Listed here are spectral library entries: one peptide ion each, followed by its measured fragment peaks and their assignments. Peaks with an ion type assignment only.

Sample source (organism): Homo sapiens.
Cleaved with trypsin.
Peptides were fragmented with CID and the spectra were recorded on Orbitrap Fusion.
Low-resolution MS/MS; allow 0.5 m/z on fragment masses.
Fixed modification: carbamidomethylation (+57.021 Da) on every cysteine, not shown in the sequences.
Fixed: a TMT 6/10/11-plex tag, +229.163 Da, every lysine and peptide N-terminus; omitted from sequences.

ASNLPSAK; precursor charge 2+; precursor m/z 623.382
mz=273.2 y=10 label=a1
mz=301.2 y=17 label=b1
mz=376.3 y=25 label=y1
mz=388.2 y=7 label=b2
mz=447.3 y=12 label=y2
mz=474.3 y=4 label=a3
mz=502.3 y=51 label=b3
mz=503.3 y=10 label=b3 13C
mz=534.3 y=11 label=y3
mz=613.4 y=4 label=y4-H2O
mz=614.5 y=100 label=precursor-H2O^2+
mz=631.4 y=88 label=y4
mz=632.5 y=24 label=y4 13C
mz=744.5 y=12 label=y5
mz=745.6 y=5 label=y5 13C
mz=799.4 y=6 label=b6
mz=858.4 y=13 label=y6
mz=870.5 y=10 label=b7
mz=945.5 y=19 label=y7
mz=946.5 y=9 label=y7 13C
Confidence in the match: 0.99

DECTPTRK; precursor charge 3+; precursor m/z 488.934
mz=345.2 y=25 label=b1
mz=376.3 y=25 label=y1
mz=377.4 y=5 label=y1 13C
mz=474.3 y=100 label=b2
mz=483.2 y=32 label=precursor-H2O^3+
mz=496.4 y=23 label=y6^2+
mz=545.5 y=6 label=b7^2+
mz=560.9 y=59 label=y7^2+
mz=634.2 y=16 label=b3
mz=735.3 y=12 label=b4
mz=736.4 y=5 label=b4 13C
Confidence in the match: 0.95

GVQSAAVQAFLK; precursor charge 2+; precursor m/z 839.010
mz=376.3 y=55 label=y1
mz=386.4 y=26 label=b2
mz=489.3 y=35 label=y2
mz=636.6 y=31 label=y3
mz=672.6 y=55 label=b5
mz=707.5 y=30 label=y4
mz=743.5 y=69 label=b6
mz=744.4 y=20 label=b6 13C
mz=824.5 y=43 label=b7-H2O
mz=830.4 y=100 label=precursor-H2O^2+
mz=934.5 y=24 label=y6
mz=1005.6 y=22 label=y7
mz=1006.7 y=17 label=y7 13C
mz=1301.8 y=49 label=b11
mz=1302.8 y=32 label=b11 13C
Confidence in the match: 0.99